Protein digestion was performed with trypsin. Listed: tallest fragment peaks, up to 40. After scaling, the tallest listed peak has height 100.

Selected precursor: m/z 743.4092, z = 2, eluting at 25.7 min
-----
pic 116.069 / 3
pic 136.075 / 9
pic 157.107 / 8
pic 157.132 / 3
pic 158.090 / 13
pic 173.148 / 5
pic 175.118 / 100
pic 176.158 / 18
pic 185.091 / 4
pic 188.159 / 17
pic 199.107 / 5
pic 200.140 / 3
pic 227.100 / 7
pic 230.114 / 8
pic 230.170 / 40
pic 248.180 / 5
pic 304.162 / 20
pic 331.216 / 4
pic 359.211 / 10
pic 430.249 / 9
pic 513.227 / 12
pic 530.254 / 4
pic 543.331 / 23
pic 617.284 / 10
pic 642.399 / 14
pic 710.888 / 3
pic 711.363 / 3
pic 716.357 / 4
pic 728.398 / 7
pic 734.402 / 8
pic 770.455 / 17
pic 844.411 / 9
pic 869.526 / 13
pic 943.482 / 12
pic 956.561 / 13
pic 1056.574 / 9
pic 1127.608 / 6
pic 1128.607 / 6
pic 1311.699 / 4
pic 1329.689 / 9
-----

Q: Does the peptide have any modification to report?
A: Yes, a TMT 6/10/11-plex tag on the N-terminus.

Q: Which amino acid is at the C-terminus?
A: Arginine (R)

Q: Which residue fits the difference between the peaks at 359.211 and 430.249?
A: Spacing 71.038 -> alanine (A), residue mass 71.037.

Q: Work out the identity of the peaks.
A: {"y(1)-H2O": 157.107, "y(1)-NH3": 158.090, "y(1)": 175.118, "internal SP": 185.091, "internal PE-CO": 199.107, "internal PE": 227.100, "intact tag": 230.170, "y(2)": 304.162, "a(1)": 331.216, "b(1)": 359.211, "b(2)": 430.249, "y(4)-NH3": 513.227, "y(4)": 530.254, "b(3)": 543.331, "y(5)": 617.284, "b(4)": 642.399, "y(6)": 716.357, "prec-H2O^2+": 734.402, "b(5)": 770.455, "y(7)": 844.411, "b(6)": 869.526, "y(8)": 943.482, "b(7)": 956.561, "y(9)": 1056.574, "y(10)": 1127.608, "y(10) isotope": 1128.607, "b(10)": 1311.699}

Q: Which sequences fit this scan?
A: [TMT6plex]-EAIVQVSPEER
Certainty: near certain